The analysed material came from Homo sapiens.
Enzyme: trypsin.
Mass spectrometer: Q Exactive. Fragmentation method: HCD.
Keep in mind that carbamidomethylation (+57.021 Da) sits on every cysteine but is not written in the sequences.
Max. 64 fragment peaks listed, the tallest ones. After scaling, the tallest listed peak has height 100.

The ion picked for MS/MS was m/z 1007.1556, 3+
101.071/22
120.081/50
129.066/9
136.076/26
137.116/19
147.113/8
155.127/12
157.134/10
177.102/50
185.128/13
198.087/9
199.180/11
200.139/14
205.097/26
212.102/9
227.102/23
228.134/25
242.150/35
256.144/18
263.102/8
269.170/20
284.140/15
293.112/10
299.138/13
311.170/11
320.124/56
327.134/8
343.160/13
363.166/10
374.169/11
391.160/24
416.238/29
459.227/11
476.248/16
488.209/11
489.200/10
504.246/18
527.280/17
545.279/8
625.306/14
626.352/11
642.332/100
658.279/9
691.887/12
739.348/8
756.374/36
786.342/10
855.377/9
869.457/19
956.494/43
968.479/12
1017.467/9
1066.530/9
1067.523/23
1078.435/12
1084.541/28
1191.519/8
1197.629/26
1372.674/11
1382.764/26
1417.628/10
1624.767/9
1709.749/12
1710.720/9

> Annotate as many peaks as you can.
y1 +K[Label:13C(6)15N(2)] = 155.127, y2 +N = 269.170, y3 +F = 416.238, y4 +E = 545.279, y5 +P = 642.332, y6 +N = 756.374, y7 +L = 869.457, y8 +S = 956.494, y9 +Q = 1084.541, y10 +I = 1197.629, b2 +GF = 205.097, b3 +D = 320.124, b4 +A = 391.160, b5 +L = 504.246, b12 = 1417.628, b14 +YE = 1709.749, b14^2 = 855.377, y1-H2O = 137.116, y5-NH3 = 625.306, y6-NH3 = 739.348, y9-H2O = 1066.530, y9-NH3 = 1067.523, a2 = 177.102, a4 = 363.166, a5 = 476.248, internal AL-CO = 157.134, internal AL = 185.128, internal LN-CO = 200.139, internal NP = 212.102, internal PE = 227.102, internal LN = 228.134, internal LQ = 242.150, internal FD = 263.102, internal YE = 293.112, internal PEF = 374.169, internal NPEF = 488.209, imm Q = 101.071, imm F = 120.081, imm Y = 136.076

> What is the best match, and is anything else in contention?
#1 GFDALQYQEHLDYEIIQSLNPEFNK[Label:13C(6)15N(2)] - 99%